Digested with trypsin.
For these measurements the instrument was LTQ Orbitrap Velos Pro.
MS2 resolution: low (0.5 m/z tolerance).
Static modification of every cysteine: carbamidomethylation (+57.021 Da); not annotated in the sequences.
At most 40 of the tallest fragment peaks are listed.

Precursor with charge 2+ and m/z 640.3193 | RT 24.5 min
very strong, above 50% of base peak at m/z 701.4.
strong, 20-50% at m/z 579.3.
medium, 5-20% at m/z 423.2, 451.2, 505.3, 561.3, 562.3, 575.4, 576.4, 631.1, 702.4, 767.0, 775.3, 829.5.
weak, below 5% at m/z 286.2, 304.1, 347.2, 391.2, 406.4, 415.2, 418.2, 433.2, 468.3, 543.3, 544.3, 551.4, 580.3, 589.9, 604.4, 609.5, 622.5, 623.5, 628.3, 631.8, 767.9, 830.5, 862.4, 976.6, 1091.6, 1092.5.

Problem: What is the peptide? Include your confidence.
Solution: TSDFQPVSATAR
ID confidence: 0.99

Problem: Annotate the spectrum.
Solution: 286.2 is b3-H2O; 304.1 is b3; 347.2 is y3; 418.2 is y4; 423.2 is a4; 433.2 is b4-H2O; 451.2 is b4; 505.3 is y5; 561.3 is b5-H2O; 579.3 is b5; 580.3 is b5 13C; 604.4 is y6; 631.1 is p-H2O++; 701.4 is y7; 702.4 is y7 13C; 775.3 is b7; 829.5 is y8; 830.5 is y8 13C; 862.4 is b8; 976.6 is y9; 1091.6 is y10; 1092.5 is y10 13C

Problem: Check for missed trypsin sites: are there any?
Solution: No missed cleavages.

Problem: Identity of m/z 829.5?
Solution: m/z 829.5 = y8; the last 8 residues (QPVSATAR), charge 1+.

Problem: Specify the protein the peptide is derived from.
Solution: Hsp70 family protein (DKC2_0340, A0AAQ2Z2H8), residues 184 to 195; it is shared, with other genes numbering 2.